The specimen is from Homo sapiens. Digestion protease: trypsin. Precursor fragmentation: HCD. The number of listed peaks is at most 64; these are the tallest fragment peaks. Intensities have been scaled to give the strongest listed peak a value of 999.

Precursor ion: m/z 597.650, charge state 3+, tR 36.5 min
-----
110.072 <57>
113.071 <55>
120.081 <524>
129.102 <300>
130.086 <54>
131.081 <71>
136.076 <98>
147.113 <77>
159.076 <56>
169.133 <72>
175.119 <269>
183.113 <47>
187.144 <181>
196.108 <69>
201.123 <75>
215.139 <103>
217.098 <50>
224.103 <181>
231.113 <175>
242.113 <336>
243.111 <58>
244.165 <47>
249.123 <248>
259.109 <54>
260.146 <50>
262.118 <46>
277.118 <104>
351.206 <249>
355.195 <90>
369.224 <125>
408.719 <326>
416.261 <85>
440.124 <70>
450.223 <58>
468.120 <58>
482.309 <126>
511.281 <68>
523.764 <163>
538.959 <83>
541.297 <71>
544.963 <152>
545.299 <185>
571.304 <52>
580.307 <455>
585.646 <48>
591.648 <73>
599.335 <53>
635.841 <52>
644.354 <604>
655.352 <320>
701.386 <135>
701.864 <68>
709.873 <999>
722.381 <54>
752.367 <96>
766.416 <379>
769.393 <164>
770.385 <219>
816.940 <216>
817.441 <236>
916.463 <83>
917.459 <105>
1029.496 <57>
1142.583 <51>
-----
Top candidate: GTTLMKLTEDREQIR - near certain, 99%
Modified residues: none | Molecular formula: C74H131N23O26S | Monoisotopic mass: 1789.9356 Da | Share of listed intensity explained: 56% | Bond coverage: 11 of 14 | Protein match: Anthrax toxin receptor 1 (ANTXR1, Q9H6X2) | Residues: 89-103 | Protein's organism: Homo sapiens | Observed mass: 1789.928 Da | Order not shown by the fragments: G1-T2, T8-E9, Q13-I14
What each peak is:
131.081 → a2+
159.076 → b2+
175.119 → y1+
187.144 → internal-TL-CO
215.139 → internal-TL
242.113 → b3-H2O+
351.206 → y5++
355.195 → b4-H2O+
408.719 → y6++
416.261 → y3+
511.281 → y12+++
523.764 → y8++
544.963 → y13+++
545.299 → y4+
571.304 → y9-H2O++
580.307 → y9++
591.648 → p-H2O+++
635.841 → y10-NH3++
644.354 → y10++
709.873 → y11++
766.416 → y12++
816.940 → y13++
817.441 → y13++ M+1
1029.496 → y8-NH3+
1142.583 → y9-NH3+